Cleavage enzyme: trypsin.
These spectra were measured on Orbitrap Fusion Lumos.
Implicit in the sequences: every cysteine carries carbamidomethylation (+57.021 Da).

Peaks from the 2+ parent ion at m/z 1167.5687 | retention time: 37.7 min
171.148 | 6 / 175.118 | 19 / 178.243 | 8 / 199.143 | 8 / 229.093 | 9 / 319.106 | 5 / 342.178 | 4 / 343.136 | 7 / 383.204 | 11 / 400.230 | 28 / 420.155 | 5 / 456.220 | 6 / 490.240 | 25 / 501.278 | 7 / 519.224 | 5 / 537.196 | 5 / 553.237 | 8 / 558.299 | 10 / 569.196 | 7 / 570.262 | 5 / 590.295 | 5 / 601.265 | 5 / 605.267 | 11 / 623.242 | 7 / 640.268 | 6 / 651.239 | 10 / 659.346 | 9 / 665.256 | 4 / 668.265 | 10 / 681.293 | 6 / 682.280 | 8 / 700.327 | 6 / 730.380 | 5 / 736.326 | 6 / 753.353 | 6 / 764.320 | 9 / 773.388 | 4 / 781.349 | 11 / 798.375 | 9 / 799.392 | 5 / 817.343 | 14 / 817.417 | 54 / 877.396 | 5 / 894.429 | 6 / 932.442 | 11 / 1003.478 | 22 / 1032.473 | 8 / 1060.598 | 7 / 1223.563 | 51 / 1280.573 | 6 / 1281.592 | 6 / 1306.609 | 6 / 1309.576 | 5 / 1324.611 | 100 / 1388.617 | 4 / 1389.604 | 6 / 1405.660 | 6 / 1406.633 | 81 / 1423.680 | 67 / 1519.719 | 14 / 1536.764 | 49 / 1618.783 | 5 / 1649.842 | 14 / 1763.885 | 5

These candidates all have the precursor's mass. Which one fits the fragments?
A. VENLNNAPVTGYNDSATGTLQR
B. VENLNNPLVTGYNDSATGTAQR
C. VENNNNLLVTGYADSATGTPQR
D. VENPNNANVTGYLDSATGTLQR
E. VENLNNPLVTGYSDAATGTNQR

C: VENNNNLLVTGYADSATGTPQR. Count the b and y ions that match: 1 for A, 1 for B, 16 for C, 1 for D and 1 for E.

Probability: 0.99
Peak assignments:
175.12	y1
229.09	int. NN
342.18	int. NNL
343.14	int. NNN
383.20	y3-NH3
400.23	y3
456.22	int. NNNL
501.28	y4
553.24	b5-H2O
558.30	y5
659.35	y6
668.27	b6-NH3
730.38	y7
781.35	b7-NH3
798.38	b7
817.42	y8
894.43	b8-NH3
932.44	y9
1003.48	y10
1223.56	y12
1306.61	y13-H2O
1324.61	y13
1405.66	y14-H2O
1423.68	y14
1536.76	y15
1649.84	y16
1763.89	y17